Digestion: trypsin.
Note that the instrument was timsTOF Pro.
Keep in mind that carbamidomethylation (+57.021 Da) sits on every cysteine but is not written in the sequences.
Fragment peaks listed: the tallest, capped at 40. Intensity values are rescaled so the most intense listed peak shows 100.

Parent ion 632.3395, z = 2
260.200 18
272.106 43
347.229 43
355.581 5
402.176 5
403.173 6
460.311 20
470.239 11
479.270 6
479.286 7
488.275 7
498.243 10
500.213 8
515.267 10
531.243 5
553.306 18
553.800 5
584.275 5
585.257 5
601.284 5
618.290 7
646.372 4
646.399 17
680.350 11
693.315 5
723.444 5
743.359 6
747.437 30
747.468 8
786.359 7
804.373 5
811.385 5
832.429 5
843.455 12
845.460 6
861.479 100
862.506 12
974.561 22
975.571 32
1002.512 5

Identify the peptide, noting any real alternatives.
  ASMLNTWLSLK (secure, 99%)

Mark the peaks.
mz,ion
861.48,y7+
272.11,b3-H2O+
347.23,y3+
747.44,y6+
974.56,y8+
460.31,y4+
553.31,y9++
260.20,y2+
646.40,y5+
500.21,b5-NH3+
618.29,b6+
786.36,b7-H2O+
479.27,y8-NH3++
402.18,int(NTW)
804.37,b7+

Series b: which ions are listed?
b6 and b7.

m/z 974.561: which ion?
m/z 974.561, ion y8+, the last 8 residues (LNTWLSLK), charge 1+.

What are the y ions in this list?
y2, y3, y4, y5, y6, y7, y8 and y9.